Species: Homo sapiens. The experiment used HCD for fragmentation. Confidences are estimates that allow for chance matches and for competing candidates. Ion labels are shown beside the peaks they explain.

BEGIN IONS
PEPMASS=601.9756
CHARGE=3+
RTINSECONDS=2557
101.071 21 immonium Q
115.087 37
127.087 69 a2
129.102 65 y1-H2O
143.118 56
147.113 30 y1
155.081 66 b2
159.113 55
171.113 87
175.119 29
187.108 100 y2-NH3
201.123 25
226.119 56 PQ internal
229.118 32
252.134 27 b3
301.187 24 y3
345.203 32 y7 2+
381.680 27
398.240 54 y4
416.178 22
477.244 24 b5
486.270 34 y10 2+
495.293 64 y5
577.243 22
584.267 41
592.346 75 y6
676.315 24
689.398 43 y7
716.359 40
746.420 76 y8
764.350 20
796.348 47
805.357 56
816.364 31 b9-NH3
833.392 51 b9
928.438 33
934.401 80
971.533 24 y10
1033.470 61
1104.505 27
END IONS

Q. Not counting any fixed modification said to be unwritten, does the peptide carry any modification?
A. No modification to report.

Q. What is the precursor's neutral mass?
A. Mass (neutral) 1802.905 Da, computed as (m/z − 1.00728) × 3.

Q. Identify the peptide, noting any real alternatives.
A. GPPPQGGNQPQGPPPPPGK 99%

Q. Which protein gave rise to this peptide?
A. Basic salivary proline-rich protein 2 (PRB2, P02812), residues 59 to 77 (not unique: other genes encoding it, 1).

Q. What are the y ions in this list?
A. y1, y3, y4, y5, y6, y7, y8 and y10.

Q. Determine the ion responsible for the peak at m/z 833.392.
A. The peak at m/z 833.392 belongs to b9, i.e. the first 9 residues (GPPPQGGNQ), charge 1+.